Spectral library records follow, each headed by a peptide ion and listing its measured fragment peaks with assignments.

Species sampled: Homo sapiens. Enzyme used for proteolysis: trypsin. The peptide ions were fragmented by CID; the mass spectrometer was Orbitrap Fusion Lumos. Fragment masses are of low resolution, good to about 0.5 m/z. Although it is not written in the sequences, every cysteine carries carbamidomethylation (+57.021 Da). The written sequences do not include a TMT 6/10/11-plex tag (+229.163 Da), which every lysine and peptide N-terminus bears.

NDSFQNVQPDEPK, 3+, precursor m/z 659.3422
342.2 11
343.2 3
376.3 6 y1+
399.0 6
408.0 61 y5++
411.5 4
462.7 4
463.3 6
468.5 23 b6++
470.2 3
471.7 9 y6++
472.4 7
473.4 34 y2+
474.3 11 y2+ isotope
504.1 12
509.5 7
518.1 100 b7++
573.6 10
582.2 16 b8++
601.6 3
602.6 5 y3+
608.5 4
615.4 5
618.9 5
620.1 4
623.9 48
624.8 7
626.7 3
627.9 16
629.2 6
630.0 44
632.3 6
633.3 3
636.8 3
637.8 4
638.7 20
639.8 9
641.7 5
642.7 4
643.6 9
644.5 6
647.7 5
648.6 6
651.2 19
688.8 5
693.4 5 b4+
694.4 3
753.0 8
801.3 3
814.5 58 y5+
815.5 42
816.4 5
821.5 6 b5+
822.5 4
935.5 11 b6+
936.5 7 b6+ isotope
942.6 7 y6+
943.6 7
975.7 4
1034.7 7 b7+
1035.6 7
1161.6 3
1162.7 24 b8+
1163.7 34
Confidence: 99%

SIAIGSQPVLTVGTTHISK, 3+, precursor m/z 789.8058
357.4 14 y4++
376.3 12 y1+
393.2 14
430.4 11 b2+
463.3 83 y2+
464.4 23 y2+ isotope
487.0 19 y7++
492.5 30 b8++
501.4 27 b3+
537.2 10
542.1 22 b9++
550.6 10
576.5 52 y3+
577.5 18 y3+ isotope
587.1 25 y9++
598.6 11 b10++
614.5 33 b4+
615.4 11 b4+ isotope
640.2 27
643.3 19
643.9 17
649.1 18 b11++
671.5 14 b5+
689.8 34
707.7 24
713.5 48 y4+
714.5 20 y4+ isotope
727.2 11 b13++
733.1 14
741.8 36 y12++
764.3 18
765.3 17
769.6 20
774.5 20
775.6 11
778.3 36
814.6 25 y5+
815.8 57
819.4 11
868.6 18 b7-H2O+ or y15-H2O++
872.6 25
878.0 18
883.0 11
886.6 83 b7+
887.7 100 b16-H2O++
897.1 31
915.6 15 y6+
934.6 12
936.8 14
953.6 78
970.2 16
972.6 67 y7+
973.7 45 y7+ isotope
997.1 21
1071.7 15 y8+
1072.7 14
1082.7 17 b9+
1083.7 16
1087.7 10
1105.9 15
1172.8 20 y9+
1173.8 19
1195.8 11 b10+
1196.8 14
Confidence: 99%

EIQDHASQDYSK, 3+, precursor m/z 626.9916
230.3 5
359.3 4 b1+
376.4 28 y1+
404.0 8
412.8 62
417.8 12
426.2 5
426.8 100 b5++
448.4 10
453.4 8
462.4 75 b6++
463.4 56 y2+
471.3 4
472.3 6 b2+
482.8 3
487.9 3
491.9 5
496.8 27 b7-H2O++
505.3 7
505.9 50 b7++
514.4 12 y7++
539.3 3
547.0 5
555.9 5
561.0 35 b8-H2O++
569.9 30 b8++
570.5 3
574.1 9 y8-H2O++
578.5 4
582.9 16 y8++
600.4 14 b3+
608.5 6 y3-H2O+
609.3 9
615.3 46
617.5 4
618.5 15 b9-H2O++
621.1 25 prec-H2O+++
694.9 13
700.0 5
709.0 29 b10++
715.5 60 b4+
716.5 4 b4+ isotope
741.5 60 y4+
742.6 4 y4+ isotope
743.5 9 b11-H2O++
752.5 10
761.2 3 y11++
851.7 5
852.6 36 b5+
853.6 5 b5+ isotope
860.9 4
861.6 9
862.5 4
863.1 5
869.6 27 y5+
870.5 3 y5+ isotope
921.5 3
923.6 6 b6+
938.5 6 y6-H2O+
939.6 5
956.6 63 y6+
957.6 6 y6+ isotope
1010.6 4 b7+
1027.6 18 y7+
Confidence: 99%

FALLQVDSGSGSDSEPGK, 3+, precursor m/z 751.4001
376.3 13 y1+
436.1 7
496.7 10
497.4 6
506.4 5
524.3 6
529.7 8
530.4 95 y3+
531.4 8 y3+ isotope
561.4 7 b3+
571.9 6 b9-H2O++
581.0 21 b9++
601.4 6
615.8 7
624.5 7 b10++
630.7 18
637.4 8
653.4 6
659.4 6 y4+
674.5 10 b4+
676.6 7 y12++
687.4 8 b12-H2O++
700.8 7
707.3 7
715.7 12
716.7 6
719.5 100
720.3 10
722.7 6
723.6 11
724.6 6
725.5 9
726.7 9
728.4 5 y5-H2O+
730.2 18
731.1 10
733.5 17
734.8 22
735.7 13
736.8 14
739.5 19
740.2 12
742.4 19
787.5 6
788.5 6 b14-H2O++
797.5 12 b14++
802.6 10 b5+
804.5 8
822.3 8
843.1 7
844.1 11
853.0 42 b15-H2O++
853.6 7
862.0 31 b15++
866.9 9
900.2 9
901.6 33 b6+
903.5 5
992.6 14
993.7 12
1016.7 6 b7+
1049.4 6
1103.8 6
1259.7 7
Confidence: 99%

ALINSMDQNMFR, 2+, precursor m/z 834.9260
273.3 7 a1+
301.2 26 b1+
376.4 8
386.3 6 a2+
414.4 29 b2+
415.4 13
499.4 6 a3+
527.4 29 b3+
528.3 11 b3+ isotope
602.5 19
603.5 9
609.2 10
641.5 19 b4+
642.5 15
674.8 9
677.4 10 y5-H2O+
678.5 13
679.3 7
695.4 82 y5+
696.4 70
707.1 7
715.8 16
716.7 6
728.6 12 b5+
773.0 21
805.6 12
808.5 7
811.5 9
813.5 12
814.5 12
817.3 8
818.2 7
826.8 51 prec-NH3++
859.4 13
860.5 8
895.1 22
951.4 11
952.0 18
958.9 12
974.6 62 b7+
975.6 100
1023.5 7
1028.6 13 y8+
1029.5 16
1074.6 7 a8+
1103.6 9
1138.1 6
1142.6 27 y9+
1143.6 57
1173.8 16
1175.2 15
1217.7 9
1255.5 8 y10+
1256.7 43
1348.7 15
1368.8 8 y11+
1369.8 31
1440.7 15
1495.8 14
1511.8 30
1512.8 30
1513.8 13
1514.8 19
1515.8 13
Confidence: 99%

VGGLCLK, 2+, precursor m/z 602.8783
186.2 3
230.2 43
301.3 26 a1+
329.3 33 b1+
376.4 39 y1+
377.4 4 y1+ isotope
386.3 12 b2+
414.2 3
443.3 14 b3+
447.3 6
448.4 4
475.4 4
488.5 5
489.4 20 y2+
524.2 5
525.3 3
528.4 10 a4+
546.4 3
548.5 3
549.4 4
556.4 21 b4+
557.4 12
571.0 3
572.2 4
575.6 4
578.8 4
580.8 8
581.6 5
582.3 3
585.0 9
586.2 5
586.9 5
587.9 6
588.5 5
590.6 5
591.4 4
594.0 37 prec-H2O++
596.9 3
649.5 29 y3+
651.4 3
678.3 4
688.4 4 a5+
716.5 22 b5+
730.5 3
758.4 6
762.6 9 y4+
791.5 4
801.5 5
819.6 20 y5+
828.7 3
829.5 26 b6+
847.6 8
876.6 100 y6+
877.5 7 y6+ isotope
904.6 3
975.7 35
1029.7 4
1030.6 4
1032.8 4
1046.7 66
1047.7 61
1048.8 26
1049.7 44
1050.7 44
Confidence: 99%